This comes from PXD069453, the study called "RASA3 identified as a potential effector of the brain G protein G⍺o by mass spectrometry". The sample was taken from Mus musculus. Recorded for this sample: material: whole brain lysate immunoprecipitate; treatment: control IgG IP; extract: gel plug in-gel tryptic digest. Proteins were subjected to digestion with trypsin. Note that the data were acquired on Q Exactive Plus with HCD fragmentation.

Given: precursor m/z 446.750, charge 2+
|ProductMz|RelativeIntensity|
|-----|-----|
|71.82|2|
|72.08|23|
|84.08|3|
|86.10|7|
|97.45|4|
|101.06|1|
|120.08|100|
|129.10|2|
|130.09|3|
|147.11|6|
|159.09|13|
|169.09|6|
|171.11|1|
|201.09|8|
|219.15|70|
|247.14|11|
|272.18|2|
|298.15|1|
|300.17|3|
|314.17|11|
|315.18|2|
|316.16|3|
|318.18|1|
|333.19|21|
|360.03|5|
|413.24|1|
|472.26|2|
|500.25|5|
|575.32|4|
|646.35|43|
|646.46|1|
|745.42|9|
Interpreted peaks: Imm-F 120.08, a2 219.15, y5 646.35, Imm-V 72.08, y2 333.19, Imm-W 159.09, b2 247.14, AEL internal 314.17, y6 745.42, AE internal 201.09, Imm-L/I 86.10, y1 147.11, AELW internal 500.25, y4 575.32, Imm-K-17 84.08, y2-17 316.16, y1-17 130.09, b3-18 300.17, y1-18 129.10, y2-18 315.18, VA internal 171.11, VAEL internal 413.24, b3 318.18
Peptide candidates:
- FVAELWK, 99%
Modified residues: none; Formula: C45H65N9O10; Monoisotopic mass: 891.4854 Da; From protein: Myosin-10 (Myh10, Q61879); Protein positions: 614-620; Protein's organism: Mus musculus; Precursor neutral mass: 891.485 Da